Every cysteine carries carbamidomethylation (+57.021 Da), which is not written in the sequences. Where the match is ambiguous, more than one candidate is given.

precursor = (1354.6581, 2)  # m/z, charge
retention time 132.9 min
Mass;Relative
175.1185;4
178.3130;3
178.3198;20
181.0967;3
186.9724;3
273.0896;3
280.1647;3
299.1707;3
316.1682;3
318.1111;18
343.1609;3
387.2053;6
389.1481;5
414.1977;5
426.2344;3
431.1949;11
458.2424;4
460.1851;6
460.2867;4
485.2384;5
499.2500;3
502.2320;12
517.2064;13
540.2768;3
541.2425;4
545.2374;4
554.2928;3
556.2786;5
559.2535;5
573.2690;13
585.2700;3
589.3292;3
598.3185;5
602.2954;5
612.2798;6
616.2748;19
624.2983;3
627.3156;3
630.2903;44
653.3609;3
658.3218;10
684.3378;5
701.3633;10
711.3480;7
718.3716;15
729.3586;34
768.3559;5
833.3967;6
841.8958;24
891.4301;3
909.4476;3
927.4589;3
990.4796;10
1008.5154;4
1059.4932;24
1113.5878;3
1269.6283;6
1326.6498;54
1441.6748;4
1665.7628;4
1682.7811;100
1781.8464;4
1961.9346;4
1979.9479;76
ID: DAMIAAGVPTVPGSDGPLPEDEETALR
ID confidence: 99%
Next best: -
PTMs: none; Molecular formula: C115H186N30O43S; Measured neutral mass: 2707.302 Da
Peak assignments:
y1: 175.1185
y4: 460.2867
y5: 589.3292
y6: 718.3716
y7: 833.3967
y9: 1059.4932
y11: 1269.6283
y12: 1326.6498
y13: 1441.6748
y16: 1682.7811
y16(2+): 841.8958
y17: 1781.8464
y17(2+): 891.4301
y19: 1979.9479
y19(2+): 990.4796
b3: 318.1111
b4: 431.1949
b5: 502.2320
b6: 573.2690
b7: 630.2903
b8: 729.3586
b10: 927.4589
y16-NH3: 1665.7628
y19-H2O: 1961.9346
b7-H2O: 612.2798
b8-H2O: 711.3480
b10-H2O: 909.4476
b11-H2O: 1008.5154
a7: 602.2954
a8: 701.3633
internal AAGV: 299.1707
internal AMI: 316.1682
internal AMIA: 387.2053

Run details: Experimental condition: organism: Homo sapiens; method: Orbitrap Fusion Lumos, trypsin digest, EThcD. Protease for the digest: trypsin. Peptides were fragmented with HCD.